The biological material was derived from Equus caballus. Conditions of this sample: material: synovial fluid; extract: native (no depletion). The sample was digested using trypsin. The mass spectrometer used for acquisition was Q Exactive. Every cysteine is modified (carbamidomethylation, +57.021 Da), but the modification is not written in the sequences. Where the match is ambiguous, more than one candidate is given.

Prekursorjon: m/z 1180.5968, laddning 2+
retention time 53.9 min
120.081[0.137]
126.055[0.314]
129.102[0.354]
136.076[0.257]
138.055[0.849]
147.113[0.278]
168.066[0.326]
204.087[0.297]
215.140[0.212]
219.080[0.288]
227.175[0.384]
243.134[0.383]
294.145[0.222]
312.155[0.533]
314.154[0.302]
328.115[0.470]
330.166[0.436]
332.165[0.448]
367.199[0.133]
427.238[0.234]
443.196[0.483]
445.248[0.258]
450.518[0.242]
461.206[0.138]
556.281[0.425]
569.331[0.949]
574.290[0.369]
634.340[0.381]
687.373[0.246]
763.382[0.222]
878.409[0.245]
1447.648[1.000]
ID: ELSMIILLPDDIEDESTGLEK
Certainty: very strong, 99%
Other candidates: none in contention
Molecular formula: C102H170N22O39S
Matched intensity: 66%
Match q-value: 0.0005
Observed mass: 2359.179 Da
Stretches of unproven order: E1-L2, P9-E13, S16-E20
Ion assignments: 129.102 is y1-H2O, 147.113 is y1, 215.140 is a2, 219.080 is int SM, 227.175 is int II, 243.134 is b2, 312.155 is b3-H2O, 314.154 is int LSM-H2O, 328.115 is int PDD, 330.166 is b3, 332.165 is int LSM, 443.196 is b4-H2O, 445.248 is int LSMI, 461.206 is b4, 556.281 is b5-H2O, 574.290 is b5, 634.340 is y6, 687.373 is b6, 763.382 is y7, 878.409 is y8, 1447.648 is y13